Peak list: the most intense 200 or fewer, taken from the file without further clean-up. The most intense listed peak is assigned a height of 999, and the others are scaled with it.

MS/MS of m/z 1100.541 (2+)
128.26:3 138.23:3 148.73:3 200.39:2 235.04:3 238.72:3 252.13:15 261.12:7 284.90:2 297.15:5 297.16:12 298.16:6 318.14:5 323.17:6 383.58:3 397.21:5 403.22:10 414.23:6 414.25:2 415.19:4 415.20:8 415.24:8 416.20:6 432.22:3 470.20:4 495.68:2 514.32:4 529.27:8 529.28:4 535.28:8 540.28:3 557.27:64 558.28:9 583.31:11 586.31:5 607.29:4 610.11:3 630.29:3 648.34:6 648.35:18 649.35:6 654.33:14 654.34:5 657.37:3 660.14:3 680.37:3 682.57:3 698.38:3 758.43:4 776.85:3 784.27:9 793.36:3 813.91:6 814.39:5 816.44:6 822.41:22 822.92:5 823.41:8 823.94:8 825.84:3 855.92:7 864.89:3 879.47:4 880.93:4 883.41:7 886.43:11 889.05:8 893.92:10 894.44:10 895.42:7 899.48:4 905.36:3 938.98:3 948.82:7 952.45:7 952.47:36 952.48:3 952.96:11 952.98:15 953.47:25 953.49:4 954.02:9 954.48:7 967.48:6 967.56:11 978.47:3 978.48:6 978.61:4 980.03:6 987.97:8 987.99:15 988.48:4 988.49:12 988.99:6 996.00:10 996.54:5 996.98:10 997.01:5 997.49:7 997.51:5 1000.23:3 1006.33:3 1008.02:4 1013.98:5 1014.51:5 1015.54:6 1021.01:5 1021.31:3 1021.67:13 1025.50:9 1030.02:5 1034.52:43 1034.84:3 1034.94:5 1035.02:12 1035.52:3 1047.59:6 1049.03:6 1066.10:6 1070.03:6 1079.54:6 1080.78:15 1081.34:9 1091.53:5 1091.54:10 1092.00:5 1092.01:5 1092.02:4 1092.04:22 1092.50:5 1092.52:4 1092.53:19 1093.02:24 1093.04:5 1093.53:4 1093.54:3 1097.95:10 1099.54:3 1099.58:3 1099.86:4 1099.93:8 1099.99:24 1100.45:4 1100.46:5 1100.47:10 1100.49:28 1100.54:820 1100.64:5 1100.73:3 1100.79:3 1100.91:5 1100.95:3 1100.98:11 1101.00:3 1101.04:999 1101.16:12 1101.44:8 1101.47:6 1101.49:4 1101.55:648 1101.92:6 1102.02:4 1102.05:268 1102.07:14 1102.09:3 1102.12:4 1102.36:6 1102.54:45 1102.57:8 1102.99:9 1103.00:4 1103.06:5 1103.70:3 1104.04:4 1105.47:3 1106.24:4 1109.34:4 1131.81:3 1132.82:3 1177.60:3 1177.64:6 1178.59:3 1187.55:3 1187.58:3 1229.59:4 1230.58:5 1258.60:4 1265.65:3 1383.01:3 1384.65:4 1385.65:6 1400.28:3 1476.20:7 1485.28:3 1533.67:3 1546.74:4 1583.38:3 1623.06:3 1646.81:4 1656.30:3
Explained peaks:
252.13 internal PGP
297.16 b4
318.14 internal YPG
323.17 internal PGPA
397.21 y4-NH3
414.23 y4
529.27 a6
557.27 b6
648.35 y6
649.35 y6+i
654.33 b7
813.91 y17-NH3²⁺
816.44 y8
822.41 y17²⁺
822.92 y17²⁺+i
823.41 y17²⁺+2i
893.92 b19²⁺
895.42 y18-NH3²⁺
899.48 y9-H2O
952.47 y19²⁺
952.96 y19²⁺+i
952.98 y19²⁺+i
953.47 y19²⁺+2i
987.99 y20²⁺
988.49 y20²⁺+i
988.99 y20²⁺+2i
996.54 y10-H2O
1014.51 y21-H2O²⁺
1025.50 b22-H2O²⁺
1034.52 b22²⁺
1035.02 b22²⁺+i
1035.52 b22²⁺+2i
1091.54 p-H2O²⁺
1092.04 p-NH3²⁺
1092.53 p-NH3²⁺+i
1093.02 p-NH3²⁺+2i
1093.04 p-NH3²⁺+2i
1093.53 p-NH3²⁺+3i
1093.54 p-NH3²⁺+3i
1100.54 p²⁺
1177.60 y11
1384.65 b15
1385.65 b15+i
1546.74 y16
Sequence: GPAAPYPGPAGSYPTPAPHPALN
Match confidence: highly likely, 90%
PTMs: none
Molecular formula: C102H146N26O29
Cleavages seen: 9 of 22
Source protein: MAPK-interacting and spindle-stabilizing protein-like (Mapk1ip1l, Q8BH93)
Protein positions: 197-219
Measured neutral mass: 2199.067 Da
Order not fixed by the main ion series: G1-A3, P5-Y6, G8-S12, Y13-T15, P16-A17, P18-H19, P20-L22

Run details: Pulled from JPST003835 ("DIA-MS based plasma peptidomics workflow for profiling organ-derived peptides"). The sample derives from Mus musculus. Recorded for this sample: material: kidney; extract: endogenous peptide extract. Prep note: protease digestion skipped. Analysis was carried out on timsTOF HT.